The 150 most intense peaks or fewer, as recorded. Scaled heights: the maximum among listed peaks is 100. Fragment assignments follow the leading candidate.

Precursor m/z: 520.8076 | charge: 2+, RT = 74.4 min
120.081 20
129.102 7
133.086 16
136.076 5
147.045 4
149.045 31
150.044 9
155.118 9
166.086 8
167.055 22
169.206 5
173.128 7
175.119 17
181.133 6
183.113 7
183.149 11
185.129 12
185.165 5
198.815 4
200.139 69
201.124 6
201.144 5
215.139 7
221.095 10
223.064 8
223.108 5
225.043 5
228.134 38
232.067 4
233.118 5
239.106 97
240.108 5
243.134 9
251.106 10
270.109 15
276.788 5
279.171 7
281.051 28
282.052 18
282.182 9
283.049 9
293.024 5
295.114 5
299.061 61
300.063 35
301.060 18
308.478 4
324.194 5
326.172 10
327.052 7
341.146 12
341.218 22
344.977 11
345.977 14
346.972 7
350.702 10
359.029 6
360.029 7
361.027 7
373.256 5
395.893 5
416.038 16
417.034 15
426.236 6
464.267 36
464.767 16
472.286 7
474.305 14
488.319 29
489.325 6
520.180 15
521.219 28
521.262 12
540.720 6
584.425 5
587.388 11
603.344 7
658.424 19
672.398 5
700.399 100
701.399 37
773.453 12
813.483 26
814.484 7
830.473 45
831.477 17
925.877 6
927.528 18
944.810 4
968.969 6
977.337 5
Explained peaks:
- y6, 700.40
- a2, 200.14
- b2, 228.13
- y6+i, 701.40
- y4, 488.32
- y7, 813.48
- b3, 341.22
- y1, 175.12
- y6(2+), 350.70
- internal LPD, 326.17
- y5, 603.34
- y7+i, 814.48
- y4+i, 489.33
- a2+i, 201.14
- b3-NH3, 324.19
Leading candidate: NLLPDIISR (0.98)
Formula: C46H81N13O14 | Calculated mass: 1039.6026 Da | Error: -1.9 ppm | Matched intensity: 28% | Bond coverage: 5 of 8 | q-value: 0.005 | Organism: Homo sapiens | Residues the ladder does not order: N1-L2, I6-S8

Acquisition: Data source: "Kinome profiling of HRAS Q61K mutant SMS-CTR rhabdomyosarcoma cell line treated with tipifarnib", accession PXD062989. Taxonomy: Homo sapiens. The digestion used trypsin. Recorded with HCD fragmentation (instrument: Q Exactive HF).